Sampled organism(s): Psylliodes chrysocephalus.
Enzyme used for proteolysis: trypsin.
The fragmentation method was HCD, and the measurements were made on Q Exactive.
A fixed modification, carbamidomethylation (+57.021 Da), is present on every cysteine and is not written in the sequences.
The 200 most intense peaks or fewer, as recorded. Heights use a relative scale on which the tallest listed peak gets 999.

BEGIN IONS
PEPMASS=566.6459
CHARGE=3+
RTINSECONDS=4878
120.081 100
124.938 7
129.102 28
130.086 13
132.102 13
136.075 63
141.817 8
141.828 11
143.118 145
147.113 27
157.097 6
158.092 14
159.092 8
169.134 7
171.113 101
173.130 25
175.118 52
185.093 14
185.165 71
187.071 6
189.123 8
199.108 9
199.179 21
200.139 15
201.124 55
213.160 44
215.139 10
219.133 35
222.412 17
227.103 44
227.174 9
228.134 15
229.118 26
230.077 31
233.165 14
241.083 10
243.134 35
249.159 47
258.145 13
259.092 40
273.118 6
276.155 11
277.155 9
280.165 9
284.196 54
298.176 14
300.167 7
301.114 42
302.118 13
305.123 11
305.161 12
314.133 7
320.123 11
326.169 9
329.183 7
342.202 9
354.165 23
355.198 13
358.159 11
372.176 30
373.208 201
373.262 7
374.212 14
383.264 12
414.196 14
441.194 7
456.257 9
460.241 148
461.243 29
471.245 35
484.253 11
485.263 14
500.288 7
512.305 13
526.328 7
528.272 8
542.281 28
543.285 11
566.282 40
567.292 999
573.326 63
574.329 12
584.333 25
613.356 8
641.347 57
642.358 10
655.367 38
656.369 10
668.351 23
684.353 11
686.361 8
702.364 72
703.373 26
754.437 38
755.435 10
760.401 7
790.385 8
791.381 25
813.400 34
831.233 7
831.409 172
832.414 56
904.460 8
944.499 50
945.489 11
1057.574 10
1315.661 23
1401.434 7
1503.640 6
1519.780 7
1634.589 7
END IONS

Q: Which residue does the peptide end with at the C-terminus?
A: Lysine, symbol K.

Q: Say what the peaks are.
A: 147.11 y(1) +K, 276.16 y(2) +E, 373.21 y(3) +P, 460.24 y(4) +S, 573.33 y(5) +I, 702.36 y(6) +E, 831.41 y(7) +E, 944.50 y(8) +I, 1057.57 y(9) +L, 1315.66 y(11) +EE, 171.11 b(2) +AV, 284.20 b(3) +L, 383.26 b(4) +V, 512.31 b(5) +E, 641.35 b(6) +E, 754.44 b(7) +L, 129.10 y(1)-H2O, 130.09 y(1)-NH3, 258.15 y(2)-H2O, 355.20 y(3)-H2O, 684.35 y(6)-H2O, 813.40 y(7)-H2O, 143.12 a(2), 613.36 a(6), 157.10 internal SP-CO, 173.13 internal IS-CO, 185.09 internal SP, 185.17 internal VL-CO, 199.11 internal PE-CO, 199.18 internal LI-CO, 201.12 internal IS, 213.16 internal VL, 215.14 internal EL-CO, 227.10 internal PE, 227.17 internal LI, 229.12 internal VE, 241.08 internal EE-H2O, 243.13 internal EL, 259.09 internal EE, 280.17 internal ISP-H2O, 298.18 internal ISP, 314.13 internal SPE, 342.20 internal LVE, 354.17 internal EEL-H2O, 358.16 internal VEE, 372.18 internal EEL, 471.25 internal LVEE, 485.26 internal EELI, 374.21 y(3) isotope, 461.24 y(4) isotope, 574.33 y(5) isotope, 703.37 y(6) isotope, 755.44 b(7) isotope, 832.41 y(7) isotope

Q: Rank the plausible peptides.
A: AVLVEELIEEISPEK
How sure: very high

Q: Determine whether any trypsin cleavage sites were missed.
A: Zero.